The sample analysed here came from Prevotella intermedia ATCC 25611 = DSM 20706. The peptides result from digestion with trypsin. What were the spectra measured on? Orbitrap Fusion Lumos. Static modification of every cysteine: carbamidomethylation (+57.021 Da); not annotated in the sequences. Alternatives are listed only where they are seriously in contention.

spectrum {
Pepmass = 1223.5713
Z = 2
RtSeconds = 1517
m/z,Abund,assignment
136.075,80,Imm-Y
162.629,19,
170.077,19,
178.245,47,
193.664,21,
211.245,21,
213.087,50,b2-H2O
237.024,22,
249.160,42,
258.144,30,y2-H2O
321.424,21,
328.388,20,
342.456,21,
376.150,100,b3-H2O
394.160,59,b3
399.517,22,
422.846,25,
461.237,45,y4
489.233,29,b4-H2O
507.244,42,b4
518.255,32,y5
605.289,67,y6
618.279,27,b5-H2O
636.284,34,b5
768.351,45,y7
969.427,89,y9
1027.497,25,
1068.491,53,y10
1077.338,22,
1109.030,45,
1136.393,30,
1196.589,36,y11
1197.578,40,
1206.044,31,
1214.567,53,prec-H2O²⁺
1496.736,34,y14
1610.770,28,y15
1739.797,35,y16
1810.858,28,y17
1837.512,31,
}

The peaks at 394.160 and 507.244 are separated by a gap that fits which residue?
The interval measures 113.084 and matches leucine or isoleucine (L/I), residue mass 113.084.

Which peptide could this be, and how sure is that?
{"ETYLEAENGKDKVSNYSGNAEK": "confident, 99%"}

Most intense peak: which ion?
Identity of m/z 376.150: b3-H2O - the first 3 residues (ETY), charge 1+ after loss of water.